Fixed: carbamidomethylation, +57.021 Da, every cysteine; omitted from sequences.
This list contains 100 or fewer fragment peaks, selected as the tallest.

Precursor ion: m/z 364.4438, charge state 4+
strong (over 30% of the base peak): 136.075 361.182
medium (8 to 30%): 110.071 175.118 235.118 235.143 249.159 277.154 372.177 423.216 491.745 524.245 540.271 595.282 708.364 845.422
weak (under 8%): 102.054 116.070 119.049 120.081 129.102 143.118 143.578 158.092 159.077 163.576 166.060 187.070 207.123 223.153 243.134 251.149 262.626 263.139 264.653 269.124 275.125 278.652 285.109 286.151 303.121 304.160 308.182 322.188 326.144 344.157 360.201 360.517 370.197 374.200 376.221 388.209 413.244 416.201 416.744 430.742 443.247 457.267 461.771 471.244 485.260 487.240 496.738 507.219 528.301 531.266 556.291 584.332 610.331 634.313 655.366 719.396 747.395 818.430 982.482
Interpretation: LYVPHHLAYGER
Reliability: 99%
Precursor mass error: -0.4 ppm; Bond coverage: 10 of 11; Residues whose order the peaks leave open: L1-Y2
Explained peaks: y1 = 175.118, y2 = 304.160, y3 = 361.182, y4 = 524.245, y4^2+ = 262.626, y5 = 595.282, y6 = 708.364, y7 = 845.422, y7^2+ = 423.216, y8 = 982.482, y8^2+ = 491.745, y9^2+ = 540.271, y9^3+ = 360.517, b2 = 277.154, b3 = 376.221, b5 = 610.331, b6 = 747.395, b6^2+ = 374.200, b7^2+ = 430.742, y1-NH3 = 158.092, y2-H2O = 286.151, y2-H2O^2+ = 143.578, y3-NH3 = 344.157, y4-NH3 = 507.219, y9-H2O^2+ = 531.266, a2 = 249.159, a6 = 719.396, internal GE-CO = 159.077, internal GE = 187.070, internal PH-CO = 207.123, internal HL-CO = 223.153, internal PH = 235.118, internal YV-CO = 235.143, internal HL = 251.149, internal YV = 263.139, internal HH = 275.125, internal HLA = 322.188, internal PHH = 372.177, internal HHL = 388.209, internal VPHH = 471.244, internal PHHL = 485.260, imm. E = 102.054, imm. H = 110.071, imm. Y = 136.075

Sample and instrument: The digestion used trypsin. The instrument in this experiment was LTQ Orbitrap Velos.